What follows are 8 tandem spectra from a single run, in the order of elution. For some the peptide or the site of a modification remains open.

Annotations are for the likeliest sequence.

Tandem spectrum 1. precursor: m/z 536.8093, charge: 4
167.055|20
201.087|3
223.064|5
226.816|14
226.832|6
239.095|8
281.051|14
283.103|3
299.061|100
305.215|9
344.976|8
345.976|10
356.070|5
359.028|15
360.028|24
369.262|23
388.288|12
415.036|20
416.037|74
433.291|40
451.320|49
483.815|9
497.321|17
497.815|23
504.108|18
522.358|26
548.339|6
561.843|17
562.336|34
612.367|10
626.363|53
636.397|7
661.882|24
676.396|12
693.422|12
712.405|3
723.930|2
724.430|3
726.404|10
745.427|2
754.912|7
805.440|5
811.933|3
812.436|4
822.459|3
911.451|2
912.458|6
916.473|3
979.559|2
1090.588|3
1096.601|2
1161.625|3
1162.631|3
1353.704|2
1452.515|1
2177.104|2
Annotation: b5^2 = 626.363, y1 = 451.320, b2^2 = 433.291, y2 = 522.358, b6^2 = 661.882, b1^2 = 369.262, b4^2 = 561.843, b3^2 = 497.321, y4-NH3 = 676.396, y4 = 693.422, b7^2 = 726.404, intact tag = 305.215, b8^2 = 754.912, y3 = 636.397, y5-NH3 = 805.440, b9^2 isotope = 812.436, b9^2 = 811.933, y5 = 822.459
Plausible peptides:
- [+304.2071]-K[+304.2071]QQEQ[+0.9840]AEGNAK[+304.2071] [60%]
- [+304.2071]-K[+304.2071]QQ[+0.9840]EQAEGNAK[+304.2071] [40%]
Neutral mass: 2143.208 Da

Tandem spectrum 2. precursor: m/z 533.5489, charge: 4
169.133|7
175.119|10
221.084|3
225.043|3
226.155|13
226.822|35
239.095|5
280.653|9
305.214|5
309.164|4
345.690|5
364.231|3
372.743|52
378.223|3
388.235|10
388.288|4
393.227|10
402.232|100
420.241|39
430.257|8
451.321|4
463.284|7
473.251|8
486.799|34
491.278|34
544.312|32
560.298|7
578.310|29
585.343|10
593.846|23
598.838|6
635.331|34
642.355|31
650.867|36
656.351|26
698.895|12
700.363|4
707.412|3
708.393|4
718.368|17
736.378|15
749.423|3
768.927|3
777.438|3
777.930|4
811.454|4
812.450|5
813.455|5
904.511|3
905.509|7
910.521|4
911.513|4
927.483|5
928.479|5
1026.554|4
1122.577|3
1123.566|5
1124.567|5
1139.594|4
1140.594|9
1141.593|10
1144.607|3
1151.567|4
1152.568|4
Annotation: y3^2 = 372.743, b1 = 420.241, y8^2 = 650.867, b4 = 635.331, y5^2 = 486.799, b2 = 491.278, y6^2 = 544.312, y8-NH3^2 = 642.355, b3 = 578.310, y7^2 = 593.846, b5 = 718.368, y9-NH3^2 = 698.895, y1 = 175.119, y4^2 = 430.257, b3-H2O = 560.298, a2 = 463.284, b7-H2O isotope = 928.479, intact tag = 305.214, b7-H2O = 927.483, b5-H2O = 700.363, b8-H2O = 1026.554, y11-NH3^2 = 768.927, y9^2 = 707.412, y11^2 = 777.438, y3-NH3^2 = 364.231
Plausible peptides:
- [+304.2071]-DASGT[-18.0106]INVDIDHK[+304.2071]R [85%]
Calculated monoisotopic mass: 2130.1679 Da
Bonds covered: 12 of 13
Neutral mass: 2130.166 Da

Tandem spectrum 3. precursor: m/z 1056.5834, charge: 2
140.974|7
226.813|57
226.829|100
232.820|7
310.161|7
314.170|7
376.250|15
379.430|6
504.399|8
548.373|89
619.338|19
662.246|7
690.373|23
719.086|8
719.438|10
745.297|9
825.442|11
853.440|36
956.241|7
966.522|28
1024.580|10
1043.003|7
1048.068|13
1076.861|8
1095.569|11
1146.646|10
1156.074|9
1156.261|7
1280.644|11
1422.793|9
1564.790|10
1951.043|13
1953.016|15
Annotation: y2 = 548.373, b5 = 853.440, b6 = 966.522, b4 = 690.373, b3 = 619.338, b1 = 376.250, precursor-NH3^2 = 1048.068, b9 = 1280.644, b7 = 1095.569, a5 = 825.442, b12 = 1564.790, y8 = 1146.646, y4 = 719.438, y10 = 1422.793
Plausible peptides:
- [+304.2071]-ANEAYLQ[+0.9840]GQLGNPK[+304.2071] [90%]
- [+304.2071]-ANEAYLQGQ[+0.9840]LGNPK[+304.2071] [5%]
Calculated monoisotopic mass: 2111.1508 Da
Bonds covered: 9 of 13
Neutral mass: 2111.152 Da

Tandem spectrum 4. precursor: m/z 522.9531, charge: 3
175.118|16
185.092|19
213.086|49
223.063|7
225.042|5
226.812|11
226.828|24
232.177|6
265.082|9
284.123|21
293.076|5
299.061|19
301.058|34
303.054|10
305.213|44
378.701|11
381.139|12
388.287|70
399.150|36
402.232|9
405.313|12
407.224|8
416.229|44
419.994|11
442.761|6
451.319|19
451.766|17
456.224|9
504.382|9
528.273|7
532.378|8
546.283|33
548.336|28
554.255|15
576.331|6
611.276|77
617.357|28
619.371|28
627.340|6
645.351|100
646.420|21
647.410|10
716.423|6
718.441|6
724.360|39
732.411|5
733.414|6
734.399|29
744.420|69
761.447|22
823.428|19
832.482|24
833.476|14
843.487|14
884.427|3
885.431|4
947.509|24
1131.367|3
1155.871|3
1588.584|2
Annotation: b4 = 645.351, y5 = 611.276, b5 = 744.420, intact tag = 305.213, y6 = 724.360, b3 = 546.283, a4 = 617.357, y7 = 823.428, y1 = 175.118, y4 = 554.255, b6 = 843.487, b1 = 402.232, b3-H2O = 528.273, a5 = 716.423, b4-H2O = 627.340
Plausible peptides:
- [+304.2071]-D[-18.0106]GSVVVLGYTDR [85%]
- [+304.2071]-DGS[-18.0106]VVVLGYTDR [5%]
Calculated monoisotopic mass: 1565.8374 Da
Bonds covered: 8 of 11
Neutral mass: 1565.837 Da

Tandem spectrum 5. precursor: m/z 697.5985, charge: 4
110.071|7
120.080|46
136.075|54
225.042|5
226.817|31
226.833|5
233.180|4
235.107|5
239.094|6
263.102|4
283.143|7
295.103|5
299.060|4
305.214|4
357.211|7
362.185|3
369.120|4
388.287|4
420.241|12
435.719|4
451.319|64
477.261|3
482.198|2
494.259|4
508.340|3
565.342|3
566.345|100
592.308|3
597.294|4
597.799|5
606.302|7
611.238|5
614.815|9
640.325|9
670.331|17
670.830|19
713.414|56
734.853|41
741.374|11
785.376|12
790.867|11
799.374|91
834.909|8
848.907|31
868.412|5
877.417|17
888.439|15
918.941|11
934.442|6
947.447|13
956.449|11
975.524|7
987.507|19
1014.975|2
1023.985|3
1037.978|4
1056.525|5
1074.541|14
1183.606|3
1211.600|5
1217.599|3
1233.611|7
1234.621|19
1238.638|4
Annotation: y2 = 566.345, b11^2 = 799.374, y1 = 451.319, y3 = 713.414, immonium Y = 136.075, immonium F = 120.080, b10^2 = 734.853, b12^2 = 848.907, b6 = 987.507, b9^2 isotope = 670.830, b9^2 = 670.331, b13^2 = 877.417, b5 = 888.439, b7 = 1074.541, b15-H2O^2 = 947.447, b1 = 420.241, b11-NH3^2 = 790.867, b4 = 741.374, b15^2 = 956.449, b14-H2O^2 = 918.941, b3 = 640.325, y3^2 = 357.211, immonium H = 110.071, b8^2 = 606.302, b7-H2O = 1056.525, int. FD-CO = 235.107, b13-H2O^2 = 868.412, b8 = 1211.600, b8-H2O^2 isotope = 597.799, b8-H2O^2 = 597.294, intact tag = 305.214, int. FD = 263.102, b16^2 = 1037.978, b2 = 477.261, a8 = 1183.606, int. SHQQ[+0.9840] = 482.198
Plausible peptides:
- [+304.2071]-DGYTFVSHQQ[+0.9840]EVGTGYFDK[+304.2071] [75%]
- [+304.2071]-DGYTFVSHQ[+0.9840]QEVGTGYFDK[+304.2071] [25%]
Neutral mass: 2786.365 Da

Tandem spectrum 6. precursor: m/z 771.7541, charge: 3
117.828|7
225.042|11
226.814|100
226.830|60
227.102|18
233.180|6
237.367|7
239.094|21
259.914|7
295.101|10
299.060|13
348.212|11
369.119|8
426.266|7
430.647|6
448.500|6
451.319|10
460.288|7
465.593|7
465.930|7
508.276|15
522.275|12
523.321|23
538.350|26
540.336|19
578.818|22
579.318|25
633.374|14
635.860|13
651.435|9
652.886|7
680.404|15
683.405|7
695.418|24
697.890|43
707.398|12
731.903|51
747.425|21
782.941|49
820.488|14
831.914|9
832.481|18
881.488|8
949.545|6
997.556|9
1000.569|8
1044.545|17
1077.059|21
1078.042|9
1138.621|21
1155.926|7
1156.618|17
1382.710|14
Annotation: y2 = 538.350, y7^2 = 579.318, b8^2 = 578.818, b8-H2O = 1138.621, y6 = 1044.545, b8 = 1156.618, b3 = 633.374, y8^2 = 635.860, b7^2 = 522.275, y1 = 451.319, b12^2 = 831.914, y3 = 651.435, y5 = 881.488, y9-H2O^2 = 683.405
Plausible peptides:
- [+304.2071]-DRGED[-18.0106]ALIIYDDLSK[+304.2071] [35%]
- [+304.2071]-D[-18.0106]RGEDALIIYDDLSK[+304.2071] [30%]
- [+304.2071]-DRGE[-18.0106]DALIIYDDLSK[+304.2071] [20%]
Neutral mass: 2312.240 Da

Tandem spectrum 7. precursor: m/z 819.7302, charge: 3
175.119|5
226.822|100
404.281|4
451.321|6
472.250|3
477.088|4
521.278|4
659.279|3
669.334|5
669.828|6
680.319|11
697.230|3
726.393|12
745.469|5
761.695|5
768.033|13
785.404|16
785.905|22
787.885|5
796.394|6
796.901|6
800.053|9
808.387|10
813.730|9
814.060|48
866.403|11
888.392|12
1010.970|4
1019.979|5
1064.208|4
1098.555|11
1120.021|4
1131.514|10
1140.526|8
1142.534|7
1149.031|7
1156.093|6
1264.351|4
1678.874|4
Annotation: precursor-NH3^3 = 814.060, y14^2 isotope = 785.905, y14^2 = 785.404, y6 = 726.393, b5 = 888.392, b13^2 = 866.403, b9^2 = 680.319, y10 = 1098.555, b7 = 1131.514, precursor-H2O^3 = 813.730, y1 = 175.119, y9^2 = 521.278, int. DSRL = 472.250
Plausible peptides:
- [+304.2071]-DTETDSRLDGLSDAFSVFR with a sodium ion in place of a proton (+21.982 Da) (unlocalised) [40%]
Neutral mass: 2456.169 Da

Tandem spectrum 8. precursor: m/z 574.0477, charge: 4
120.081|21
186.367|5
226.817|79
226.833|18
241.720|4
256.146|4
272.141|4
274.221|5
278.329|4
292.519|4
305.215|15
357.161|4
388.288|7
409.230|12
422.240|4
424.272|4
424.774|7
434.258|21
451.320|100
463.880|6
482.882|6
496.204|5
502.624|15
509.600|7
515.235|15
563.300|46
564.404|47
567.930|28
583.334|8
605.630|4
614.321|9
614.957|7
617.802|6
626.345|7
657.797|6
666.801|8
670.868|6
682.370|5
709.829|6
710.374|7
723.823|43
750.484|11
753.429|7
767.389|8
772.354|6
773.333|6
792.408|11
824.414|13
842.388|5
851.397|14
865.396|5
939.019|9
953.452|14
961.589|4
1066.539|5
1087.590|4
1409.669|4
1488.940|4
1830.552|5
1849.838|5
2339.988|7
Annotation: y1 = 451.320, y2 = 564.404, b2 = 563.300, immonium F = 120.081, b1 = 434.258, intact tag = 305.215, b6 = 953.452, b5 = 824.414, y3 = 750.484, y12^2 = 792.408, y8^2 = 614.321, b4 = 767.389, b3 = 710.374, y9^2 = 670.868, b7 = 1066.539, a3 = 682.370, y6 = 961.589, y4^2 = 424.272
Plausible peptides:
- [+304.2071]-EEFGGELIDGGPWLK[+304.2071] with a calcium ion in place of two protons (+37.947 Da) (unlocalised) [90%]
Neutral mass: 2292.162 Da

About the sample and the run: The digesting enzyme was trypsin. The peptides were measured on Orbitrap Fusion Lumos.